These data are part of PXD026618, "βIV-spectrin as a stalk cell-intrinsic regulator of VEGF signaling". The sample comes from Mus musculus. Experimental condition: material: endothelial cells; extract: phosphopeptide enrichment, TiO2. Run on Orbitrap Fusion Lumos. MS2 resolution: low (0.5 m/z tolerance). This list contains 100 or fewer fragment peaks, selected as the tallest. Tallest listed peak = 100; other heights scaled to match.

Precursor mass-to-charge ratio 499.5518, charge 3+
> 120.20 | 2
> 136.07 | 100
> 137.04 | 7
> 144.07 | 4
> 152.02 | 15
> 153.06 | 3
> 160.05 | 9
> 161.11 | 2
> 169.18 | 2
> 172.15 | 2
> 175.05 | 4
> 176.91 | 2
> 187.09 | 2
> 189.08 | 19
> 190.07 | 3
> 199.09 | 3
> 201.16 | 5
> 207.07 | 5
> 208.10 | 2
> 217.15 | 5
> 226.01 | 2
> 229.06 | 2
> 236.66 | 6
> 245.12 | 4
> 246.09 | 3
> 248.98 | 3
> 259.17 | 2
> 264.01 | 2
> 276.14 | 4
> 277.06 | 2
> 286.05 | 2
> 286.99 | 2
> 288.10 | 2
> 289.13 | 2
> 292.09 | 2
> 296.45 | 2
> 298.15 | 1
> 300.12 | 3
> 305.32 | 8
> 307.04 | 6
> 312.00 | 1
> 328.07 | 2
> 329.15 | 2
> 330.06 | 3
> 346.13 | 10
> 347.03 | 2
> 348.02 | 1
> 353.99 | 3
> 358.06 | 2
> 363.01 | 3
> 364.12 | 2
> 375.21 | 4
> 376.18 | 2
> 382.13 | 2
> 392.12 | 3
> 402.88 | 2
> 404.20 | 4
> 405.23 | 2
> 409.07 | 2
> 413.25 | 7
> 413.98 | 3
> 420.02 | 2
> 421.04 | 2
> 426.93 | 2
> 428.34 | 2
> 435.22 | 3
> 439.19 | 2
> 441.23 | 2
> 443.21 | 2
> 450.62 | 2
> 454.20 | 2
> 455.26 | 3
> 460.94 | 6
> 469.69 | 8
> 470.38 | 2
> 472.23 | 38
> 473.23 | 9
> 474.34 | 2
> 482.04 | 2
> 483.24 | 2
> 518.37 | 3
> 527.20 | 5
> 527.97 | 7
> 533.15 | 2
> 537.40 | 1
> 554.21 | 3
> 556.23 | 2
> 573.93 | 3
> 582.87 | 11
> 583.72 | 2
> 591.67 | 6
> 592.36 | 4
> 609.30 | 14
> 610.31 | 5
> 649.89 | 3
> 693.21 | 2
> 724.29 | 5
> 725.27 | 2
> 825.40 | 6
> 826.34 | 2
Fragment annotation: none
Best match: unassigned
Precursor neutral mass: 1495.634 Da